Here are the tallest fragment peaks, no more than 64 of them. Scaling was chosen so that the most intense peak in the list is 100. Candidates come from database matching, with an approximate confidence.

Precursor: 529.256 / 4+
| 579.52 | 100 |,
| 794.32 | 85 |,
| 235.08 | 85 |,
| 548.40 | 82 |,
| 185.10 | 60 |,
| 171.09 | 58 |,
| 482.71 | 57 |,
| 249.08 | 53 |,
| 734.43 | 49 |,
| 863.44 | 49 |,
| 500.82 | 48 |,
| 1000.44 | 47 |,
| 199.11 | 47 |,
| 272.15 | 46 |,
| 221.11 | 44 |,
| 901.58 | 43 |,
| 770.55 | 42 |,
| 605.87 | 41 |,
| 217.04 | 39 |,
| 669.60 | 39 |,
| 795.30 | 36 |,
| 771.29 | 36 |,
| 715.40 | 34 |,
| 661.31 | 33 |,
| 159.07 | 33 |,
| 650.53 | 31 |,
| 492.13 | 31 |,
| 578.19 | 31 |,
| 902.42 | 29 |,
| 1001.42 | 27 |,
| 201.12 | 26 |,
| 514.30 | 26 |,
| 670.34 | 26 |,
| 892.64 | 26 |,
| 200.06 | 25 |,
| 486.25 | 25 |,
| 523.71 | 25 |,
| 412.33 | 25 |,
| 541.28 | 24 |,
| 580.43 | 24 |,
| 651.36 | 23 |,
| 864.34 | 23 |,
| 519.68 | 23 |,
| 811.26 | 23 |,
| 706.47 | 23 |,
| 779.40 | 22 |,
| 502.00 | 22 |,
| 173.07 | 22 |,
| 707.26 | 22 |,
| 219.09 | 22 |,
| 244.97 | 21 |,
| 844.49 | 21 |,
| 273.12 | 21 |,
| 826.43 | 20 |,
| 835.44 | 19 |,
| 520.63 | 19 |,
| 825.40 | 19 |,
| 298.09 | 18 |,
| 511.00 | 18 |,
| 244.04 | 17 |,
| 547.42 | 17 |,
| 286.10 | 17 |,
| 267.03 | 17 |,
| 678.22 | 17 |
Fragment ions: imm. W = 159.07, y1 = 185.10, y2 = 298.09, y3 = 412.33, y8(2+) = 500.82, y4 = 541.28, y11(2+) = 715.40, y6 = 734.43, y12(2+) = 779.40, y7 = 863.44, y7+i = 864.34, y14(2+) = 901.58, y8 = 1000.44, y8+i = 1001.42
Proposed sequence: AAGIDEQENWHEGK(+8.01)ENIR(+10.01)
Match confidence: 99%
Alternatives: none close
Modified residues: a heavy SILAC label on K14 and a heavy SILAC label on R18
Formula: C76[13C]12H134N22[15N]6O32
Calculated mass: 2112.9944 Da
Share of listed intensity explained: 23%
Backbone bonds with an ion: 10 of 17
Observed mass: 2112.995 Da
Stretches of unproven order: A1-I4, D5-E6, E8-W10, G13-K14

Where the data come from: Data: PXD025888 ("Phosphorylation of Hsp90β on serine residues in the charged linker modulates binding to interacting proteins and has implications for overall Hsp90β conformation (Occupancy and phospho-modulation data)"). The sample was sourced from Homo sapiens. For these measurements the instrument was Orbitrap Fusion. Fragments were measured at unit resolution, so match them within 0.5 m/z.